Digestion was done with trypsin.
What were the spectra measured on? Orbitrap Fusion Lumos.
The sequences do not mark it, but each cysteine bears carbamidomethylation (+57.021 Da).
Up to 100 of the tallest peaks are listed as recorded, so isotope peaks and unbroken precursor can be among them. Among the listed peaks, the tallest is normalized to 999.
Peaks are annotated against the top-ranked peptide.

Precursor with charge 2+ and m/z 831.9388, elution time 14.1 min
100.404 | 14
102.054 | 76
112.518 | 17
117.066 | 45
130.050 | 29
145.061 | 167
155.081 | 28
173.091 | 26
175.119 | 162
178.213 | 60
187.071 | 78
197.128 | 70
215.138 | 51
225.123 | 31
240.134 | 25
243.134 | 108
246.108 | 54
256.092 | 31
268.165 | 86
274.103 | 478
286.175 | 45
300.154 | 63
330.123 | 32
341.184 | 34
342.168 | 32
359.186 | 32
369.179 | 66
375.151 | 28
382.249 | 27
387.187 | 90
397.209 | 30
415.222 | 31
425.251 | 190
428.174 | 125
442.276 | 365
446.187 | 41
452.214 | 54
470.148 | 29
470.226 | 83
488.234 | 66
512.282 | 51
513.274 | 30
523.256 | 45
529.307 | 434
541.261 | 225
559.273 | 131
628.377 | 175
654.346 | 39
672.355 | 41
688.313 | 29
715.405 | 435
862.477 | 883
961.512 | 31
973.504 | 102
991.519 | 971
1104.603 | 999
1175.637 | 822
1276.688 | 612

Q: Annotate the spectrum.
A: 175.12 y1 +R; 442.28 y4 +PGL; 529.31 y5 +S; 628.38 y6 +V; 715.41 y7 +S; 862.48 y8 +F; 991.52 y9 +E; 1104.60 y10 +L; 1175.64 y11 +A; 1276.69 y12 +T; 145.06 b2 +SG; 274.10 b3 +E; 387.19 b4 +L; 488.23 b5 +T; 559.27 b6 +A; 672.36 b7 +L; 425.25 y4-NH3; 512.28 y5-NH3; 973.50 y9-H2O; 256.09 b3-H2O; 369.18 b4-H2O; 470.23 b5-H2O; 541.26 b6-H2O; 654.35 b7-H2O; 117.07 a2; 246.11 a3; 155.08 internal PG; 173.09 internal TA; 187.07 internal GE; 197.13 internal LT-H2O; 215.14 internal LT; 225.12 internal EL-H2O; 243.13 internal EL; 268.17 internal PGL; 286.18 internal LTA; 300.15 internal GEL; 341.18 internal VSPG; 102.05 imm. E

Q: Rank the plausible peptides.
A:
1. SGELTALEFSVSPGLR	very strong

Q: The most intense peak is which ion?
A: m/z 1104.603 is y10: the last 10 residues (LEFSVSPGLR), charge 1+.

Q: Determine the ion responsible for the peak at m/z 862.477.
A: The ion observed at m/z 862.477 is y8. It represents the last 8 residues (FSVSPGLR), charge 1+.

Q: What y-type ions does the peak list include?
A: y1, y4, y5, y6, y7, y8, y9, y10, y11 and y12.

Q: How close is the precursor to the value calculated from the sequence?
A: Calculation gives m/z 831.9385, hence an error of +0.4 ppm.